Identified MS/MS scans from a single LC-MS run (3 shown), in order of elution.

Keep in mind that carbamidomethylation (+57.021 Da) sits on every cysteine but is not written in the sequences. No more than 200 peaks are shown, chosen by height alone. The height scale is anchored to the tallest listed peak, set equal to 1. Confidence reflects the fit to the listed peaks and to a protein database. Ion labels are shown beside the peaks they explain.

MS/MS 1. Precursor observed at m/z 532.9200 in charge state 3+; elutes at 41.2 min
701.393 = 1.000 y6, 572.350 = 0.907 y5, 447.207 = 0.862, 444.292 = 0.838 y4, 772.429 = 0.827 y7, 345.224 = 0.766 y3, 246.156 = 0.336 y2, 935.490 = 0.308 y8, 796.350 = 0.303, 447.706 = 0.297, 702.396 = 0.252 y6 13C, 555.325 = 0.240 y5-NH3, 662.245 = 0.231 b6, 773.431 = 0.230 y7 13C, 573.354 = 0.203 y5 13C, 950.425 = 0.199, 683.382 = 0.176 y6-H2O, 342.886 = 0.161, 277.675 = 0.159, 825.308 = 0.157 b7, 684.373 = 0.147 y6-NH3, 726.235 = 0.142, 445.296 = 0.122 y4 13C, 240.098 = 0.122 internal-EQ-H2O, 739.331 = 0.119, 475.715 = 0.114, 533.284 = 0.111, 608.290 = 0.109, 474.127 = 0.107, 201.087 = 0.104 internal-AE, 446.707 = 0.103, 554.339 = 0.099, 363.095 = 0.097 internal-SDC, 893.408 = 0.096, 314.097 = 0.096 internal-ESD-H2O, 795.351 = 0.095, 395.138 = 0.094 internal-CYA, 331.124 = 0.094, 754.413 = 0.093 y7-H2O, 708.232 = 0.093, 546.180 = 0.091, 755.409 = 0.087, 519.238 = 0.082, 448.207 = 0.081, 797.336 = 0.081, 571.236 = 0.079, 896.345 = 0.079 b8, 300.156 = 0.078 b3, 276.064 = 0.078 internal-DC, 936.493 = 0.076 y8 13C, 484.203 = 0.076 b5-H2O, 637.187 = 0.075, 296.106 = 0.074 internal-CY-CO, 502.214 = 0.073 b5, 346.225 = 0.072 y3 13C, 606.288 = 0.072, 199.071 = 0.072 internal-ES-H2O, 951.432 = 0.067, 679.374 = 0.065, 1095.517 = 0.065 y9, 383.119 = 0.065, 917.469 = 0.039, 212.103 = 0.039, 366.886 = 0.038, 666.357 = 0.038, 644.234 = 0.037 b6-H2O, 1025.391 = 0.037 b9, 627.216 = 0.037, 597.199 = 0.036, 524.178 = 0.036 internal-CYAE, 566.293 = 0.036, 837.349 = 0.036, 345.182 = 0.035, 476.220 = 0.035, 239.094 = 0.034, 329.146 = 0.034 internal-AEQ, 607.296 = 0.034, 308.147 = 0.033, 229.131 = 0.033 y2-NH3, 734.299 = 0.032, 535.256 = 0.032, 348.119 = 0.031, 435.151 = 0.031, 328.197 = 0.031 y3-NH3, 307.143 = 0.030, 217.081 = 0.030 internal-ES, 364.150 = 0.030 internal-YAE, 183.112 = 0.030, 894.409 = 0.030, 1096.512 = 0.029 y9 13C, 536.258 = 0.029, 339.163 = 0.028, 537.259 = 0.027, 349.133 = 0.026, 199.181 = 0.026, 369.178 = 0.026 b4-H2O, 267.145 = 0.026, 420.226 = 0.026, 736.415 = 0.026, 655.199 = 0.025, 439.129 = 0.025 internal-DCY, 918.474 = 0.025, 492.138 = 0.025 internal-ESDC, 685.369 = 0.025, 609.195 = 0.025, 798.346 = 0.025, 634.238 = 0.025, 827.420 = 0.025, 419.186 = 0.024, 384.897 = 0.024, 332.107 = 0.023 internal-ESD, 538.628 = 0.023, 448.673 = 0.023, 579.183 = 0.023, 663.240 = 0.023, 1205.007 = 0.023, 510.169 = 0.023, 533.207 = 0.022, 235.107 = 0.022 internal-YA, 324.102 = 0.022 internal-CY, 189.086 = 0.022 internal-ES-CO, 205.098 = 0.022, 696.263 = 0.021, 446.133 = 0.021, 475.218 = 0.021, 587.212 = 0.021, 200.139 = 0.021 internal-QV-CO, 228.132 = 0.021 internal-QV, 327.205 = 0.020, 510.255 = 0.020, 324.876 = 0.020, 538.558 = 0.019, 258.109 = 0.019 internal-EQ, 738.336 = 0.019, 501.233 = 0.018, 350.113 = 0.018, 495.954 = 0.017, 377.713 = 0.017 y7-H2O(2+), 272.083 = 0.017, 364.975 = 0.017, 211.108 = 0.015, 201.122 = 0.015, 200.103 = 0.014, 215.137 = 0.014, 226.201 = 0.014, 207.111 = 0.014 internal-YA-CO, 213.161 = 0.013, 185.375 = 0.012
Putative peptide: AVESDCYAEQVVAR (secure)
Calculated monoisotopic mass: 1595.7250 Da; Error: +8.3 ppm; Share of listed intensity explained: 60%

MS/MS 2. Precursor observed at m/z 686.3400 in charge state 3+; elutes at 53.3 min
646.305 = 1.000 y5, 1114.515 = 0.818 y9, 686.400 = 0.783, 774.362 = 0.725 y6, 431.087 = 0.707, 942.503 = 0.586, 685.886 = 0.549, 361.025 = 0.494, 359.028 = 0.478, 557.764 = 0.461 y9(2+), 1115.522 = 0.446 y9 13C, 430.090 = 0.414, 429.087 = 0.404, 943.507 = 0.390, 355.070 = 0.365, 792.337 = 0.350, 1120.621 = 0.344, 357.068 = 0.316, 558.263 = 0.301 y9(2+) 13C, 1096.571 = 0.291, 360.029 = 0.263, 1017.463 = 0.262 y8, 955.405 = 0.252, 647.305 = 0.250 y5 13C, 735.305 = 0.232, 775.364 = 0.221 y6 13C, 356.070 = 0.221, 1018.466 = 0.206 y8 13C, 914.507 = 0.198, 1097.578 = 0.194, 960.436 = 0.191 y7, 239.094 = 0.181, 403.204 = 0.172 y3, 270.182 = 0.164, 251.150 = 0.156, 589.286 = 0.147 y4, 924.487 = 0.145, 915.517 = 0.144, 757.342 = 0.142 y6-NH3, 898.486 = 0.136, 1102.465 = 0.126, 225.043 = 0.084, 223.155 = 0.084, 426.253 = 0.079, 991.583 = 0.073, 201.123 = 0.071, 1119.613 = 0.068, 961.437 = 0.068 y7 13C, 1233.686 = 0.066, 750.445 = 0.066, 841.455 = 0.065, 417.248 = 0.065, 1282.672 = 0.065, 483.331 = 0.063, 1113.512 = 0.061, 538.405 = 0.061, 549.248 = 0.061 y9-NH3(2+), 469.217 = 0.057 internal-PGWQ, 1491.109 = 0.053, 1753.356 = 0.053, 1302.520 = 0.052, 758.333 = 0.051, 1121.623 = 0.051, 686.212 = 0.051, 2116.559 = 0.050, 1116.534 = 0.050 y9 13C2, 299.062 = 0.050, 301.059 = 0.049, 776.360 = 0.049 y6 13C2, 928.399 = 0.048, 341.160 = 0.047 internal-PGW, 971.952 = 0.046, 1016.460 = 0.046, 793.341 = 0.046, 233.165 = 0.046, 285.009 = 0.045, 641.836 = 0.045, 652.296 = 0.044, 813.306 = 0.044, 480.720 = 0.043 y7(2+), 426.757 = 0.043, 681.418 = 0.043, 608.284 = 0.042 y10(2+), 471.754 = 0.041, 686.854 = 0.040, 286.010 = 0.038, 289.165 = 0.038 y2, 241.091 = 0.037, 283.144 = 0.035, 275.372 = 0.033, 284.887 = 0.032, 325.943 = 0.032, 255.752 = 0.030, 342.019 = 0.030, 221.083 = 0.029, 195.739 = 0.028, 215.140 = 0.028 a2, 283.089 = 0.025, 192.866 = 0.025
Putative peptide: [Acetyl]-ISIKPTCTPGWQGWNNR (secure)
Calculated monoisotopic mass: 2055.9949 Da; Error: +1.6 ppm; Share of listed intensity explained: 34%

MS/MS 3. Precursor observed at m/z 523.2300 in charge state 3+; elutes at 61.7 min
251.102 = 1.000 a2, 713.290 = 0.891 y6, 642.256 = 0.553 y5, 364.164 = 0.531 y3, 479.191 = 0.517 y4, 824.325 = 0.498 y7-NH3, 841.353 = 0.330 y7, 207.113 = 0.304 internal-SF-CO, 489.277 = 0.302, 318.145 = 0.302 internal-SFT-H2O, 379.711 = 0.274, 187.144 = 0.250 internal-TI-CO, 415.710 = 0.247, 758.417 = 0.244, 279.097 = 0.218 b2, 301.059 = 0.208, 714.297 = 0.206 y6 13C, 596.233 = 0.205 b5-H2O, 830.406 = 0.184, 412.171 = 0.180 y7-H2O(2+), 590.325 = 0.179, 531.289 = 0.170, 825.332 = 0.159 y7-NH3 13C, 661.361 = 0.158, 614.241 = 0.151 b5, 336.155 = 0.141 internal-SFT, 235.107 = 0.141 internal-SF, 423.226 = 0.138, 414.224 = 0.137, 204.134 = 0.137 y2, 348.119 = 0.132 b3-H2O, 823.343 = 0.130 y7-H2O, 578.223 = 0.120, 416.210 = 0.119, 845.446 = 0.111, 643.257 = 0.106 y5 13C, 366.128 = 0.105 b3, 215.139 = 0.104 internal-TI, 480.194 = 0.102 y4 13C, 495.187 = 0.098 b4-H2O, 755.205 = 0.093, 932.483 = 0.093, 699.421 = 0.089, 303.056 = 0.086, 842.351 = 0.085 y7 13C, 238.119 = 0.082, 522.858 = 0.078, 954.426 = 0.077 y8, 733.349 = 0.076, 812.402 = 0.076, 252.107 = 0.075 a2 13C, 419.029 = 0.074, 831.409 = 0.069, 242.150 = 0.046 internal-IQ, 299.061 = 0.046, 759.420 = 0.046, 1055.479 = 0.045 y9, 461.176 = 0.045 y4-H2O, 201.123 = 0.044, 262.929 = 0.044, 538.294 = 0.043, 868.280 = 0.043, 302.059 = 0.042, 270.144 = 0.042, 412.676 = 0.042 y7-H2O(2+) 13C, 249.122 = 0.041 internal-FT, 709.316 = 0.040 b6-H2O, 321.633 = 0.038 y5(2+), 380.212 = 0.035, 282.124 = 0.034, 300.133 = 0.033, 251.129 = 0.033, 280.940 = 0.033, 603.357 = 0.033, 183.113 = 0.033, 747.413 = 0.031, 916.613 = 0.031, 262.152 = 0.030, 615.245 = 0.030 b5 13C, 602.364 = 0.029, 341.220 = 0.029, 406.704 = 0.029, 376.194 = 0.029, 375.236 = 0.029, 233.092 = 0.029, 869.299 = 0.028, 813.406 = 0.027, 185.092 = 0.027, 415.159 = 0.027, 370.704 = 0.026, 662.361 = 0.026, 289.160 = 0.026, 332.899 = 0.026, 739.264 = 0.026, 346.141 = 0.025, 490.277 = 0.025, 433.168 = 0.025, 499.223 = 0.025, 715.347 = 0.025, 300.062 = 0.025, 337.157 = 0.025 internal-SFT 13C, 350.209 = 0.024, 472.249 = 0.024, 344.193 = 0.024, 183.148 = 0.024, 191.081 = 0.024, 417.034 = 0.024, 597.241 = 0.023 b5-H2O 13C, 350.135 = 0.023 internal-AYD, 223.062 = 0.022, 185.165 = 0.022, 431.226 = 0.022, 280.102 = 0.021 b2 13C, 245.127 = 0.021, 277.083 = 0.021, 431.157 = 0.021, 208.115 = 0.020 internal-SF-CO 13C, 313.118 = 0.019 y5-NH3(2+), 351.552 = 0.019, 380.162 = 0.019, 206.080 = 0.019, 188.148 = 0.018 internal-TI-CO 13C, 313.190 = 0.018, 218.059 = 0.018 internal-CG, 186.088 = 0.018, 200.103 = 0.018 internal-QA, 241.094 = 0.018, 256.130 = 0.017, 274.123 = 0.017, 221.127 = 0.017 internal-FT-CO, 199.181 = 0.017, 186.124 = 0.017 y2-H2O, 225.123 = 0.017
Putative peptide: DYSFTIQAYDCGK (secure)
Calculated monoisotopic mass: 1566.6661 Da; Error: +1.3 ppm; Share of listed intensity explained: 62%

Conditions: The sample material stems from Homo sapiens. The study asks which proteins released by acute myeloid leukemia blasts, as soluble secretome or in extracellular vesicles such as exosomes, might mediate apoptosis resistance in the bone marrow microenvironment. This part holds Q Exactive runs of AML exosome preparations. Recorded for this sample: material: exosomes (extracellular vesicles) from AML blasts; clinical group: acute myeloid leukemia; method: LC-MS/MS, Q Exactive. enzyme=trypsin. Fragmentation was carried out by HCD.